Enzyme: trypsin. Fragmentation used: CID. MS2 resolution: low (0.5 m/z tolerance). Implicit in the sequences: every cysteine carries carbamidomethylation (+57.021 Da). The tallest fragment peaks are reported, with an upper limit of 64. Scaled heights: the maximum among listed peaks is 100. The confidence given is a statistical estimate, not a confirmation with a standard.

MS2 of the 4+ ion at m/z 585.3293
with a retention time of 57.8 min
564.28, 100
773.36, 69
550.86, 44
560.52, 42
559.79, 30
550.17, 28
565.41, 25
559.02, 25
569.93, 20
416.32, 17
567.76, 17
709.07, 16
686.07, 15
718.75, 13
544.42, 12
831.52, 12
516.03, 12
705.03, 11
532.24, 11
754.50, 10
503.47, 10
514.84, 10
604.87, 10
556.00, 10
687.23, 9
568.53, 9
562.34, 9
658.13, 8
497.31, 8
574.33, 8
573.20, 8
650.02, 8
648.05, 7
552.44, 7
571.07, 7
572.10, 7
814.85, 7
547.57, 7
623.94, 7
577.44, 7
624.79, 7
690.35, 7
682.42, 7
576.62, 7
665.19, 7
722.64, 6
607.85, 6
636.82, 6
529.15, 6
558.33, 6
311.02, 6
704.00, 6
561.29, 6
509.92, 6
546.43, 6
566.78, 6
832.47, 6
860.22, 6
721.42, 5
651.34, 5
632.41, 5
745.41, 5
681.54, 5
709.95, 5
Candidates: not identified
Measured neutral mass: 2337.288 Da